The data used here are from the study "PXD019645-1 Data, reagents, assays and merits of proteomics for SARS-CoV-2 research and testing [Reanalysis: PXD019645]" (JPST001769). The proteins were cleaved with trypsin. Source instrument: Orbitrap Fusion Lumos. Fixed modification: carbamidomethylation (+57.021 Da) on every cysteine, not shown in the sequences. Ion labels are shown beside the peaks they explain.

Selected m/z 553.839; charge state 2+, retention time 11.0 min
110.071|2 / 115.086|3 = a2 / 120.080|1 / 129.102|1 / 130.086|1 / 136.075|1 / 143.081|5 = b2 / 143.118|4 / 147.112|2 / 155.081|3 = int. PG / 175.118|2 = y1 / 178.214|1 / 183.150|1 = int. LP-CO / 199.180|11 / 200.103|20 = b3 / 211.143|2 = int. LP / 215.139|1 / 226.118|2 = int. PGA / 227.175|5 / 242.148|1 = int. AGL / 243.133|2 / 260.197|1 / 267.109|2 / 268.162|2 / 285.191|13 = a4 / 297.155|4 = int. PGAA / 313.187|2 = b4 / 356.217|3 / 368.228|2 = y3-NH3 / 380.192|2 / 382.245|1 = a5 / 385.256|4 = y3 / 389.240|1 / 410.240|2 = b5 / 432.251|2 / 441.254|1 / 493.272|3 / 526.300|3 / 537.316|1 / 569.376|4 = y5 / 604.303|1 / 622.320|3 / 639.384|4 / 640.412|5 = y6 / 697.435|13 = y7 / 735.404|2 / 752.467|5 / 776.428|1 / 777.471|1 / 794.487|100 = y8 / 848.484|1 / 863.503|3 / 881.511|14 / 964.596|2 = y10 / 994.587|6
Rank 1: AAGLPGAALPLR - 99%
PTMs: none | Formula: C50H87N15O13 | Explained intensity: 67% | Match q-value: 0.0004